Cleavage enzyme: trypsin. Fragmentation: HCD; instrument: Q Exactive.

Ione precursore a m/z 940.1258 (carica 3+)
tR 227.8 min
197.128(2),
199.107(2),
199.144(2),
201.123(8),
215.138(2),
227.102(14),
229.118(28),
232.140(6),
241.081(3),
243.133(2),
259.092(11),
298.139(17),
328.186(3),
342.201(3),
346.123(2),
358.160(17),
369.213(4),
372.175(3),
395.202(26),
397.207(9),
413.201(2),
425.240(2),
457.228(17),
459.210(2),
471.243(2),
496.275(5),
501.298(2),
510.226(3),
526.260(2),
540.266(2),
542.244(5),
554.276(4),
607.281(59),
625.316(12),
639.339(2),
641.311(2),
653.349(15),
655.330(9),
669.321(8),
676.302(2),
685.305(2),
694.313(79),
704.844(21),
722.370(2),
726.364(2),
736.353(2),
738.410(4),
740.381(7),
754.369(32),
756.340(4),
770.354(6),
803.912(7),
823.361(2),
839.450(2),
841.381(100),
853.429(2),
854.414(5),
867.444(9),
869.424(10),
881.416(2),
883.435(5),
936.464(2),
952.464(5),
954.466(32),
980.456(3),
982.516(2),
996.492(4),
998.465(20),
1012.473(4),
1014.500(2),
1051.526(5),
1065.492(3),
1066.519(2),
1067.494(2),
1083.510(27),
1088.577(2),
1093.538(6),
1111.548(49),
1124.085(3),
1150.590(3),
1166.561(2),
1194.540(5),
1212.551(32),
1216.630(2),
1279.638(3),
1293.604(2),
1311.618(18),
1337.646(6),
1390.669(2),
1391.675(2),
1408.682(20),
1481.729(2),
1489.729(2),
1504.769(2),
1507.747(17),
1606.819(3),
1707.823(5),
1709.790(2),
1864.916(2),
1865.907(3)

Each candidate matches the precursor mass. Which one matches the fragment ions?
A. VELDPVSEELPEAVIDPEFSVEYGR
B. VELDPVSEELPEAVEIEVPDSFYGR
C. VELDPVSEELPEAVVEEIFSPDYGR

Answer: C

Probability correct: 99%
Fragment assignments: {"841.381": "y7+", "694.313": "y6+", "607.281": "y5+", "1111.548": "b10+", "1212.551": "y10+", "954.466": "y8+", "229.118": "b2+", "1083.510": "y9+", "395.202": "y3+", "998.465": "b9+", "1408.682": "b13+", "1311.618": "y11+", "298.139": "int PEA", "457.228": "b4+", "358.160": "int ELD", "1507.747": "b14+", "653.349": "b6+", "227.102": "int PE", "625.316": "int PEAVVE", "259.092": "int EE", "869.424": "b8+", "655.330": "int PVSEEL", "397.207": "int PEAV", "201.123": "a2+", "740.381": "b7+", "1337.646": "b12+", "1093.538": "b10-H2O+", "232.140": "y2+", "1707.823": "y15+", "496.275": "int PEAVV", "854.414": "y15++", "542.244": "int PVSEE", "1194.540": "y10-H2O+", "554.276": "b5+", "510.226": "y4+", "342.201": "b3+", "372.175": "int EEL", "241.081": "int EE-H2O", "1606.819": "b15+", "1065.492": "y9-H2O+", "1865.907": "b17+ M+1", "328.186": "int VVE", "980.456": "b9-H2O+", "199.144": "int VV", "197.128": "int PV", "459.210": "int SEEL", "199.107": "int PE-CO", "1391.675": "b13-H2O+ M+1", "1390.669": "b13-H2O+", "1864.916": "b17+", "215.138": "int EL-CO", "471.243": "int VEEI", "1481.729": "y13+", "413.201": "int PVSE", "1489.729": "b14-H2O+", "346.123": "int SEE", "1293.604": "y11-H2O+", "243.133": "int EL", "676.302": "y6-H2O+", "722.370": "b7-H2O+", "936.464": "y8-H2O+", "425.240": "int LDPV"}